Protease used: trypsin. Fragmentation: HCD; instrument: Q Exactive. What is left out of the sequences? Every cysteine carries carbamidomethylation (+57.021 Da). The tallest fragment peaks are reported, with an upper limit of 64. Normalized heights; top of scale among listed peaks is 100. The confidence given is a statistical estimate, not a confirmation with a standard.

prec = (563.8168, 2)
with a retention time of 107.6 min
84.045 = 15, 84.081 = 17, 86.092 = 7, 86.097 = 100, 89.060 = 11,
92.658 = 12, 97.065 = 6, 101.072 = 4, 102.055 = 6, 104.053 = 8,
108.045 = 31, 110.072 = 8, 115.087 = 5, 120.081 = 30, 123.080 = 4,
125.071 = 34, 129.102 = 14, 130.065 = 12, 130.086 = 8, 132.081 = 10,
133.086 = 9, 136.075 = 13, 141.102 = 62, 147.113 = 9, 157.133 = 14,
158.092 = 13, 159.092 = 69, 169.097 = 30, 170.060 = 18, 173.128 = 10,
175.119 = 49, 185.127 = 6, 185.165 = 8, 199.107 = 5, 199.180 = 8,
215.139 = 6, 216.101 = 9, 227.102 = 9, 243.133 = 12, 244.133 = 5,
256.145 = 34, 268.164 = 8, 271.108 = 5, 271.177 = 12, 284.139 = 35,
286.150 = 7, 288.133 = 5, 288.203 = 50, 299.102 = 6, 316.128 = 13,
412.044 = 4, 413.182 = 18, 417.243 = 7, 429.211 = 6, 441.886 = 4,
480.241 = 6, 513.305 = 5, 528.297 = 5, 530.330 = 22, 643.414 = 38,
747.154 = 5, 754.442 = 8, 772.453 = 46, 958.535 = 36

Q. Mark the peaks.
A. 84.045 is Imm-E-H2O, 86.097 is Imm-L/I, 102.055 is Imm-E, 141.102 is a(2)+, 158.092 is y(1)-NH3+, 159.092 is Imm-W, 169.097 is b(2)+, 175.119 is y(1)+, 215.139 is internal EL-CO, 243.133 is internal EL, 256.145 is internal PW-CO, 271.177 is y(2)-NH3+, 284.139 is internal PW, 288.133 is internal WE-CO, 288.203 is y(2)+, 316.128 is internal WE, 413.182 is internal PWE, 417.243 is y(3)+, 429.211 is internal WEL, 513.305 is y(4)-NH3+, 528.297 is y(8)++, 530.330 is y(4)+, 643.414 is y(5)+, 754.442 is y(6)-H2O+, 772.453 is y(6)+, 958.535 is y(7)+

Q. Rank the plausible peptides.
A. APWELLELR, probability 99%

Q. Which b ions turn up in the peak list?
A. b2.

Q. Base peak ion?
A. m/z 86.097 is identified as Imm-L/I, representing the immonium ion of leucine or isoleucine.

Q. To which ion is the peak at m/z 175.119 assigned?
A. The ion y(1)+ gives the peak at m/z 175.119; it corresponds to the last residue (R), charge 1+.